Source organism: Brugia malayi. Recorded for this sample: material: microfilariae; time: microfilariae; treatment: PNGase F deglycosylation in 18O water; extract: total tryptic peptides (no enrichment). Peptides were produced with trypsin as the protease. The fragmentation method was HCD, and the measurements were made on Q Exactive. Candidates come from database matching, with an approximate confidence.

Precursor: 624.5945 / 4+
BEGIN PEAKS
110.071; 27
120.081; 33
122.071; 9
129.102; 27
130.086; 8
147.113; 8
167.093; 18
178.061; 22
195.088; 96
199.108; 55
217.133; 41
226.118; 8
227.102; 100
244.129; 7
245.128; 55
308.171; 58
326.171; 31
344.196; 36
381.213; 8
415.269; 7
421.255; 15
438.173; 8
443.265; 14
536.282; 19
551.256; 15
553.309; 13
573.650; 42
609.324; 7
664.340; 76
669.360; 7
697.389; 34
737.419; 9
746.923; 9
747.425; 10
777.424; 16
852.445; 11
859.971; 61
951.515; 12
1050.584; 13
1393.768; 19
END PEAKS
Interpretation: GHIIDQIPEVPFVVVDKVESFK (high)
PTMs: none
Error: +0.7 ppm
Matched intensity: 92%
Bonds covered: 15 of 21
Observed mass: 2494.349 Da
Residues the ladder does not order: G1-H2, P8-E9, P11-V13, V18-E19, S20-F21
Peak labels:
147.113: y1
381.213: y3
609.324: y5
737.419: y6
852.445: y7
951.515: y8
1050.584: y9
1393.768: y12
697.389: y12++
746.923: y13++
859.971: y15++
573.650: y15+++
195.088: b2
308.171: b3
421.255: b4
536.282: b5
664.340: b6
777.424: b7
129.102: y1-H2O
130.086: y1-NH3
167.093: a2
199.108: PE-CO internal
217.133: PF-CO internal
227.102: PE internal
244.129: DK internal
245.128: PF internal
326.171: PEV internal
344.196: VPF internal
443.265: VPFV internal
669.360: PEVPFV internal
110.071: H immonium
120.081: F immonium
747.425: y13++ iso1